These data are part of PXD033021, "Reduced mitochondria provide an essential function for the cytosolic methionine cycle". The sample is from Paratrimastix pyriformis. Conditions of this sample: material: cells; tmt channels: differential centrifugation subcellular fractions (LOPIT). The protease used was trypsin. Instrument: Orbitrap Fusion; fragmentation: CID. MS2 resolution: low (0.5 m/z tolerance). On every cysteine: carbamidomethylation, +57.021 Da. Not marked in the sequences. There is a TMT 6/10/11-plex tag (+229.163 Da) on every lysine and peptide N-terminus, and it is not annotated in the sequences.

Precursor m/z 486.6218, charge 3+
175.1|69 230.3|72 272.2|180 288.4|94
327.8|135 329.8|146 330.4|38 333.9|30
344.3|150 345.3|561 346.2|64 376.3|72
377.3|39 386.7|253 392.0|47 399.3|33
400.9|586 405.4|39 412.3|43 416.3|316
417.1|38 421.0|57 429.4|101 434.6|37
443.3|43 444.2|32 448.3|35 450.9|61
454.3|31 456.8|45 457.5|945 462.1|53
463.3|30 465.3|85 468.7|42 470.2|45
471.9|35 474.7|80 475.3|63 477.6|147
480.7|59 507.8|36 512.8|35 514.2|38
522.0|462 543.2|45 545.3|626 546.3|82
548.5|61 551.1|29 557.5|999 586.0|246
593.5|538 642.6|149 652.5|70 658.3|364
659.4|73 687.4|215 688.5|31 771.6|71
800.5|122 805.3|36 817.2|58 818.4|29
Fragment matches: {"557.5": "b9²⁺ or b4", "400.9": "y7²⁺", "345.3": "y3", "658.3": "b5", "586.0": "b10²⁺", "344.3": "b2", "642.6": "b11²⁺", "329.8": "b5²⁺", "800.5": "y7", "288.4": "y2", "659.4": "b5 isotope", "175.1": "y1"}
Proposed peptide: GGGRTEIGRGIR, probability 98%
Modifications: only the fixed ones
Formula: C57[13C]4H109N22[15N]O18
Mass error: +0.7 ppm
Bond coverage: 5 of 11
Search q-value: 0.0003
Measured neutral mass: 1456.844 Da
Order taken from the database: G1-G2, G3-T5, E6-R9